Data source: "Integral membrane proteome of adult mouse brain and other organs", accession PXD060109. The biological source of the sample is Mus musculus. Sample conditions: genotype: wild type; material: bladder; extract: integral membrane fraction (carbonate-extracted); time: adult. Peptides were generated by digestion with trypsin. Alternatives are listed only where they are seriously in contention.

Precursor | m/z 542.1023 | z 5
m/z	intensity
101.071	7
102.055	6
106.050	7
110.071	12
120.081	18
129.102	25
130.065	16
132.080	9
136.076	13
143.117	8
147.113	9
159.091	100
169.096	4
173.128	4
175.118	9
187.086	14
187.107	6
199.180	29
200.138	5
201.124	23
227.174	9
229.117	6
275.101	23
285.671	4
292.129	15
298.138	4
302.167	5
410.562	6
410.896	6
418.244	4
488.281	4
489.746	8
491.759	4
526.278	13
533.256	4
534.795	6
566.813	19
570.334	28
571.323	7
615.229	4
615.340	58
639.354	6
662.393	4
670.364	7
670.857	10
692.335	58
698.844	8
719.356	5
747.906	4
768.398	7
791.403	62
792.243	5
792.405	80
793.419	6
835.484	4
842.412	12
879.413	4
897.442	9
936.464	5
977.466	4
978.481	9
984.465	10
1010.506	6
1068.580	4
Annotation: y1 +R at 175.12; y6 at 570.33; y6++ at 285.67; y8 +HK at 835.48; y8++ at 418.24; y11++ +PAE at 566.81; y12++ +P at 615.34; y12+++ at 410.56; b2 +LL at 227.17; b10 at 1068.58; b10++ at 534.80; b19+++ at 670.36; y13-NH3++ at 670.86; b10-NH3++ at 526.28; a2 at 199.18; int(PAE) at 298.14; imm Q at 101.07; imm E at 102.06; imm H at 110.07; imm F at 120.08; y12+++ isotope at 410.90
Leading candidate: LLSGVLFHSNPALQPPAEHKPGLGAR 0.90
Elemental formula: C123H196N36O33; Calculated mass: 2705.4766 Da; Error: -0.5 ppm; Explained intensity: 30%; Neutral mass: 2705.475 Da; Residues the ladder does not order: S3-N10, P11-Q14, P16-E18, P21-A25